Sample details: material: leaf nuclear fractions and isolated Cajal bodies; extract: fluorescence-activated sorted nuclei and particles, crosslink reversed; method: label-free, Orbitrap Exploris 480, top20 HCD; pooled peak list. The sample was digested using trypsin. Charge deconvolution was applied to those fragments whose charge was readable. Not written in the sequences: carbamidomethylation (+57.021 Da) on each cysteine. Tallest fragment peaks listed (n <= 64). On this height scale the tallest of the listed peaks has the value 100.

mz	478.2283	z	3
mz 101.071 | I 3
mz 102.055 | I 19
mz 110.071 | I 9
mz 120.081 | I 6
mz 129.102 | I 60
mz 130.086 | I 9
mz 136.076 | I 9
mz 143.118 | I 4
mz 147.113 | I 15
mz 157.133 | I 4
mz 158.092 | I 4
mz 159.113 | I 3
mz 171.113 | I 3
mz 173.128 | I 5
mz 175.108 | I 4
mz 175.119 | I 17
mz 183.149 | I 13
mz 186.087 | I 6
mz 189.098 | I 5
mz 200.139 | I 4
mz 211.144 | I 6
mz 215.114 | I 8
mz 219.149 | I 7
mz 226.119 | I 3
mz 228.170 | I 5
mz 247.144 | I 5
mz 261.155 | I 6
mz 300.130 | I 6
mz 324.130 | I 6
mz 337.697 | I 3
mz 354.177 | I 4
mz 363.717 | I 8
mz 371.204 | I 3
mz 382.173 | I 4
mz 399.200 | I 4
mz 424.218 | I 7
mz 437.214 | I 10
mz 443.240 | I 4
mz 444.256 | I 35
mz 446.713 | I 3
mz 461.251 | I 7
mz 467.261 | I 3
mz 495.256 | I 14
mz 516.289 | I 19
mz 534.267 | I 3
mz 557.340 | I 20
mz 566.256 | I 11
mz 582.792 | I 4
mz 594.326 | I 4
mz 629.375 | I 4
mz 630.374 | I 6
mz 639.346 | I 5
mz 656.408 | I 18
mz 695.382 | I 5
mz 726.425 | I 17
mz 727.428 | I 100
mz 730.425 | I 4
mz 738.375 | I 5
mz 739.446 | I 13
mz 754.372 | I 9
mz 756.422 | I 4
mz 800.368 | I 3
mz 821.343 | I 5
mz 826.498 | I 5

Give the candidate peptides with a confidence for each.
HGEIEEGSVAYNK
Certainty: 99%
Close rivals: none

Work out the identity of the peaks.
y1-H2O = 129.102; immonium E = 102.055; y1 = 147.113; y4 = 495.256; b5 = 566.256; b4 = 437.214; immonium Y = 136.076; immonium H = 110.071; y1-NH3 = 130.086; y3 = 424.218; b3 = 324.130; y2 = 261.155; b8-H2O = 821.343; y7 = 738.375; y5 = 594.326

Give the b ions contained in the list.
b3, b4 and b5.

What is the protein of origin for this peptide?
UBP1-associated protein 2C-like (LOC104246524, A0A1U7YN22, Nicotiana sylvestris), residues 198 to 210 (not unique: other genes encoding it, 1).

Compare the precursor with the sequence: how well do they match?
The calculated m/z comes out at 478.2283, for an error of 0.0 ppm.

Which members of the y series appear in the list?
y1, y2, y3, y4, y5 and y7.